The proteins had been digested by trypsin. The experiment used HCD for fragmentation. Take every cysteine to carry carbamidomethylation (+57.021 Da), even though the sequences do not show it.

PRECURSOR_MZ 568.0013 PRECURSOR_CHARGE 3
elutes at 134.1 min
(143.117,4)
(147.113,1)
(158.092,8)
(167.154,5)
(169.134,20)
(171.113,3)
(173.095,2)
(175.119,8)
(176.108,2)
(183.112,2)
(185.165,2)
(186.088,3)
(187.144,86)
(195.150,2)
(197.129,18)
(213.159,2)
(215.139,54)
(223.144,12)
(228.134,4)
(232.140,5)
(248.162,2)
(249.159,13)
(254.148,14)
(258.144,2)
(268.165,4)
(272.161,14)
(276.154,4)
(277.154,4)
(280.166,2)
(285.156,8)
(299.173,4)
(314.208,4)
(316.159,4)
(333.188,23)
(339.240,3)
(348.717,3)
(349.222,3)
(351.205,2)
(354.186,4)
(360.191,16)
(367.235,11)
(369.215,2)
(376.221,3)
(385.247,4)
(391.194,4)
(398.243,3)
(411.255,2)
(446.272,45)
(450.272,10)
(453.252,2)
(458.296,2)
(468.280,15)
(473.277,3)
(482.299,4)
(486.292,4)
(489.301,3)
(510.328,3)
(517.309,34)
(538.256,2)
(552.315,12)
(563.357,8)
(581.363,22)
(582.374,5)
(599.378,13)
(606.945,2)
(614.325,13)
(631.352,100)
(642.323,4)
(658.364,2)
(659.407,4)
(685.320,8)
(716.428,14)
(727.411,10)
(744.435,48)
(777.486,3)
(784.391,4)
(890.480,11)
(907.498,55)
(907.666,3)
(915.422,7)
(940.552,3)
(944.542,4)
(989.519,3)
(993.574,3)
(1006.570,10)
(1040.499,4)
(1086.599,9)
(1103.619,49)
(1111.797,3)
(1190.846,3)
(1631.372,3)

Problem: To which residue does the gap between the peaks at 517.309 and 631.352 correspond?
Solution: The difference is 114.043, which corresponds to asparagine (N), residue mass 114.043.

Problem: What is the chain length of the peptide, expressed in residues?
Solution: Number of residues: 16.

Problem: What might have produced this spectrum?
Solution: TLVATLPVYLNALTGR
Reliability: almost certain, 99%

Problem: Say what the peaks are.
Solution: y1+ at 175.119; y2+ at 232.140; y3+ at 333.188; y4+ at 446.272; y5+ at 517.309; y6+ at 631.352; y7+ at 744.435; y8+ at 907.498; y9+ at 1006.570; y10+ at 1103.619; y10++ at 552.315; b2+ at 215.139; b3+ at 314.208; b4+ at 385.247; b5+ at 486.292; b6+ at 599.378; y1-NH3+ at 158.092; y3-NH3+ at 316.159; y6-NH3+ at 614.325; y7-NH3+ at 727.411; y8-NH3+ at 890.480; y10-NH3+ at 1086.599; b2-H2O+ at 197.129; b4-H2O+ at 367.235; b5-H2O+ at 468.280; b6-H2O+ at 581.363; b8-H2O+ at 777.486; b9-H2O+ at 940.552; a2+ at 187.144; a5+ at 458.296; int VA-CO at 143.117; int VA at 171.113; int LV-CO at 185.165; int NA at 186.088; int LV at 213.159; int LN at 228.134; int YL-CO at 249.159; int VAT-H2O at 254.148; int VAT at 272.161; int YL at 277.154; int LNA at 299.173; int PVY at 360.191; int VYL at 376.221; int YLN at 391.194; int LPVY at 473.277

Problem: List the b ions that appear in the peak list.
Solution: b2, b3, b4, b5 and b6.

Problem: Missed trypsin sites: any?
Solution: No.